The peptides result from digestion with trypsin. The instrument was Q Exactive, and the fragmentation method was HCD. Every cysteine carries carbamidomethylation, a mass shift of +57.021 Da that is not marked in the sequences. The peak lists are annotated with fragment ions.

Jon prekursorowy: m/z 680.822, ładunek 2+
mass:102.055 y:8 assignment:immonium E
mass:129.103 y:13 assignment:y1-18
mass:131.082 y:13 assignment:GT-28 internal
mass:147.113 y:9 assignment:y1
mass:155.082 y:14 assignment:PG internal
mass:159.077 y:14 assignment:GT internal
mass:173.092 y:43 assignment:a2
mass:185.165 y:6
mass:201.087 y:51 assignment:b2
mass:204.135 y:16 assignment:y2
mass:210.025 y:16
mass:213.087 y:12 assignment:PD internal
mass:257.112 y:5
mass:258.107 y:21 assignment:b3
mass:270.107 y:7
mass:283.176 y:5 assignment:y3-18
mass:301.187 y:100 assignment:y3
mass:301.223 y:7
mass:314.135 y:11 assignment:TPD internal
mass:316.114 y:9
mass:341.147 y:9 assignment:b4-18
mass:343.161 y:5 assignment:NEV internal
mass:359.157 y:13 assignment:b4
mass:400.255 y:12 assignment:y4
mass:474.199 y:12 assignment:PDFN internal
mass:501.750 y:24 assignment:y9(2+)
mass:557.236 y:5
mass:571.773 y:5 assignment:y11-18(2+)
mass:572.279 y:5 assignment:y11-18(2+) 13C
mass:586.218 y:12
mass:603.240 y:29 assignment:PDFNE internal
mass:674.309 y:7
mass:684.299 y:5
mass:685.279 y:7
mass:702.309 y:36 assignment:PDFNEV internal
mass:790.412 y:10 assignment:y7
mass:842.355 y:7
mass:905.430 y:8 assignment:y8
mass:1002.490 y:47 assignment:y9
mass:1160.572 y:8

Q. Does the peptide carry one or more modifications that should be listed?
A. No modification to report.

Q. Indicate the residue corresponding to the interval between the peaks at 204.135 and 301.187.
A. Taking the difference yields 97.052, in agreement with proline (P), residue mass 97.053.

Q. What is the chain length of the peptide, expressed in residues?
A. 13 residues in total.

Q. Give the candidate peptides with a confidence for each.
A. AEGTPDFNEVPGK
Reliability: 0.99
Could also be: n/a

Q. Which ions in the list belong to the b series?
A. b2, b3 and b4.

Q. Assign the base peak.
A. m/z 301.187, ion y3, the last 3 residues (PGK), charge 1+.